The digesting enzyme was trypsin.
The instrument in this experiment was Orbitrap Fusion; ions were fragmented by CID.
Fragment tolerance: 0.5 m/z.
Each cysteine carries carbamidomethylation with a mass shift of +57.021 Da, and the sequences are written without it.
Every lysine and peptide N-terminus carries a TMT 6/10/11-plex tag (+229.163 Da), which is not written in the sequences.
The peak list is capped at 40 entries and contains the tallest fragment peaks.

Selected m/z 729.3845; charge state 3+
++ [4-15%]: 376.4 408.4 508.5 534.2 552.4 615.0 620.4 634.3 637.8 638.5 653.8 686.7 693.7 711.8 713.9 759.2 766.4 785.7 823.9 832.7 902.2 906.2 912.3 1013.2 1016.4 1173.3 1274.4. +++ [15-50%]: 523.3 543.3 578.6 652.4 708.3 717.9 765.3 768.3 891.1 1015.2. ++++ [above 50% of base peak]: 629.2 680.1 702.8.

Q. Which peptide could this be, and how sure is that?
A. SLGGNDELSATFLEM(ox)K, probability 99%

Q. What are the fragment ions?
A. b11-H2O^2 629.2, y3 652.4, y2 523.3, y4 765.3, b13^2 768.3, b8 1015.2, y1 376.4, b8^2 508.5, b11^2 637.8, b12^2 711.8, y5 912.3, y4 M+1 766.4, b7 902.2, b14^2 832.7, b15^2 906.2, b10 1173.3, y6 1013.2, b11 1274.4